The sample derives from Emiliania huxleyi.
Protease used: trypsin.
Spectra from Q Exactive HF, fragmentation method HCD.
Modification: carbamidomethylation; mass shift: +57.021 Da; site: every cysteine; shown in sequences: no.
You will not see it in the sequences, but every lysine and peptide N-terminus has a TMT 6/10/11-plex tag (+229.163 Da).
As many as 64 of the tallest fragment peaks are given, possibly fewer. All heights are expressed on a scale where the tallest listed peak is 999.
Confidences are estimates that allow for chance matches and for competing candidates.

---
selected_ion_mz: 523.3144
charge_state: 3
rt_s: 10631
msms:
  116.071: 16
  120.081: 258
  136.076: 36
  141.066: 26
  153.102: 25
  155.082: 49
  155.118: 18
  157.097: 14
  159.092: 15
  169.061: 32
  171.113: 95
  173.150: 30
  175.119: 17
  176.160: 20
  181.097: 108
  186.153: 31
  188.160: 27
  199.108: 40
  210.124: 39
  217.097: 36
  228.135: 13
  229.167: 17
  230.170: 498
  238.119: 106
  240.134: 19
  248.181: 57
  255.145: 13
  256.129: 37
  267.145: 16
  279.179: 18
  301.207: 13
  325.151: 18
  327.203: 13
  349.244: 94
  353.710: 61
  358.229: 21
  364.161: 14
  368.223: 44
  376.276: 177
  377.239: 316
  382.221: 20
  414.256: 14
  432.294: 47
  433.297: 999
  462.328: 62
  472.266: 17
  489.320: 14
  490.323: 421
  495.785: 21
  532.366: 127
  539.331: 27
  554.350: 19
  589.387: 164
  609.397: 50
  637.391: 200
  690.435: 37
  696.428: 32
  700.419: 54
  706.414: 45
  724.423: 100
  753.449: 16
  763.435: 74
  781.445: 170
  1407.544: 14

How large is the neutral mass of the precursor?
By the relation M = (m/z − 1.00728) × 3, M is 1566.921 Da.

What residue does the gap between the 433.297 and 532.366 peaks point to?
That is a gap of 99.069, so it matches valine (V) (residue mass 99.068).

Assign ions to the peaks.
376.28 = y1 +K, 433.30 = y2 +G, 532.37 = y3 +V, 589.39 = y4 +G, 690.44 = y5 +T, 377.24 = b1 +F, 490.32 = b2 +L, 637.39 = b3 +F, 724.42 = b4 +S, 781.45 = b5 +G, 706.41 = b4-H2O, 763.44 = b5-H2O, 349.24 = a1, 462.33 = a2, 609.40 = a3, 696.43 = a4, 753.45 = a5, 155.08 = int. GP, 157.10 = int. GV, 171.11 = int. PT-CO, 181.10 = int. PT-H2O, 199.11 = int. PT, 238.12 = int. GPT-H2O, 256.13 = int. GPT, 120.08 = immonium F, 230.17 = whole tag

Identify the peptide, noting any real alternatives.
FLFSGPTGVGK [almost certain]

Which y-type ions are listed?
y1, y2, y3, y4 and y5.